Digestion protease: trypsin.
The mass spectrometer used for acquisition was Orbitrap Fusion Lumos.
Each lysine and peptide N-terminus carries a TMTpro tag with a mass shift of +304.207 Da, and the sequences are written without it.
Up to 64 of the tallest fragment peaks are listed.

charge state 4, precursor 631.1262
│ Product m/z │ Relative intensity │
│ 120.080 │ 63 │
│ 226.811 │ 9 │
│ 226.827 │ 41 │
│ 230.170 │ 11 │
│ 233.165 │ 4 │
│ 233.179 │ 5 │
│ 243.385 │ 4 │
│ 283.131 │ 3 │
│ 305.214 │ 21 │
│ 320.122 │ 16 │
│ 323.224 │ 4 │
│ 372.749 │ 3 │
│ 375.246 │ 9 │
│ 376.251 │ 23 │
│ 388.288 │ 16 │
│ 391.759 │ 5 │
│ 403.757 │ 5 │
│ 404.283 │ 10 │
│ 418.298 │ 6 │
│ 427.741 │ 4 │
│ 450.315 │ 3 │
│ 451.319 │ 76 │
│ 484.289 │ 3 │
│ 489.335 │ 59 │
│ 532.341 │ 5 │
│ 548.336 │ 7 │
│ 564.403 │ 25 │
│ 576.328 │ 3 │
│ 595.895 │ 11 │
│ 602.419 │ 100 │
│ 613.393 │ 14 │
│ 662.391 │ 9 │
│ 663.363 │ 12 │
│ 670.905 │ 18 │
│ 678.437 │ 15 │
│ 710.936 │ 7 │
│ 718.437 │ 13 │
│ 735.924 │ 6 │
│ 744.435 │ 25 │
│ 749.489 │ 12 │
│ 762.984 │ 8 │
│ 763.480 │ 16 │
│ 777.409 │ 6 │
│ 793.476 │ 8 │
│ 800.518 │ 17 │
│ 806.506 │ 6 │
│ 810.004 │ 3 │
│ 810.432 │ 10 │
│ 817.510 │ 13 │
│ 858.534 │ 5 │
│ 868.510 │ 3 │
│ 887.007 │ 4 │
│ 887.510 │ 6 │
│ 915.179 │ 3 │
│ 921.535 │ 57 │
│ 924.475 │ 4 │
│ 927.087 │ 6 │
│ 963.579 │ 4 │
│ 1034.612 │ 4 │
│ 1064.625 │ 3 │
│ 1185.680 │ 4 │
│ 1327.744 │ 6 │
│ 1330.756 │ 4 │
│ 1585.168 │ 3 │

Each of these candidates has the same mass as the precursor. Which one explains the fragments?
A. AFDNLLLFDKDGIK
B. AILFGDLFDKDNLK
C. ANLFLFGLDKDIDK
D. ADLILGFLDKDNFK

B, AILFGDLFDKDNLK.

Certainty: 0.99
Matched peaks:
b(3)	602.419
y(1)	451.319
F immonium	120.080
b(2)	489.335
b(6)	921.535
y(7)^2+	744.435
y(2)	564.403
b(1)	376.251
tag ion	305.214
y(6)^2+	670.905
internal FGD	320.122
y(3)	678.437
y(5)^2+	613.393
b(4)	749.489
internal DKD	663.363
internal FDKD	810.432
y(6)-17^2+	662.391
y(4)	793.476
internal DK	548.336
y(7)-17^2+	735.924
b(5)	806.506
y(10)^2+ iso1	887.510
internal DKDN	777.409
b(7)	1034.612
y(10)^2+	887.007
y(13)-18^2+	1064.625